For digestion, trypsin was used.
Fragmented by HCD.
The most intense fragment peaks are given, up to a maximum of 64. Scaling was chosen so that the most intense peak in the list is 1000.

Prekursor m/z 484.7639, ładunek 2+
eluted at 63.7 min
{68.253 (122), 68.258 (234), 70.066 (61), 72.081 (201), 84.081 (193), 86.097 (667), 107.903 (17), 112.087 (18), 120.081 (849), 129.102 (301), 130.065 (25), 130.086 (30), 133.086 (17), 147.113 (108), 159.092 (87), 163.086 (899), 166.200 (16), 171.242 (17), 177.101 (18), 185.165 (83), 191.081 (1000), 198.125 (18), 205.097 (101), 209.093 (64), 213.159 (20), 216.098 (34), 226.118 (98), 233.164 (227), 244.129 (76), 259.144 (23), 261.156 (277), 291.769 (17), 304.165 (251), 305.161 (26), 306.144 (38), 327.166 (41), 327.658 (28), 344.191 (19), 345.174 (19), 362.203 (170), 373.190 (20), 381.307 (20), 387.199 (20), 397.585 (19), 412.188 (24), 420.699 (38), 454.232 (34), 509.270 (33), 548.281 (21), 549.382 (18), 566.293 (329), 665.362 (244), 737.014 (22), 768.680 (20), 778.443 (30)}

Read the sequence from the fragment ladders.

The precursor, m/z 484.7639 with charge state 2+, has neutral mass 967.513 Da.

y series, read from the C-terminus, starting from water plus a proton (19.018):
y1 147.113: +128.095 = K
y2 261.156: +114.043 = N
y3 362.203: +101.047 = T
y4 509.270: +147.067 = F
y5 566.293: +57.023 = G
y6 665.362: +99.069 = V
y7 778.443: +113.081 = L/I
The whole peptide (MH+) lies 190.08 above the last y ion, matching F with the terminal +43.01

b series read N-terminus first; origin at a proton (1.007):
b1 191.081: +190.074 = F with the terminal +43.01
b2 304.165: +113.084 = L/I

The match is the peptide [Carbamyl]-FLVGFTNK. Its calculated mass is 967.513 Da. Note that the steps do not separate L from I.

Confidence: 0.99
Fragment ions:
* 72.08 = immonium V
* 84.08 = immonium K-NH3
* 86.10 = immonium L/I
* 120.08 = immonium F
* 129.10 = y1-H2O
* 130.09 = y1-NH3
* 147.11 = y1
* 163.09 = a1
* 177.10 = internal GF-CO
* 185.17 = internal LV-CO
* 191.08 = b1
* 205.10 = internal GF
* 213.16 = internal LV
* 216.10 = internal TN
* 244.13 = y2-NH3
* 261.16 = y2
* 304.17 = b2
* 306.14 = internal GFT
* 344.19 = y3-H2O
* 345.17 = y3-NH3
* 362.20 = y3
* 509.27 = y4
* 548.28 = y5-H2O
* 566.29 = y5
* 665.36 = y6
* 778.44 = y7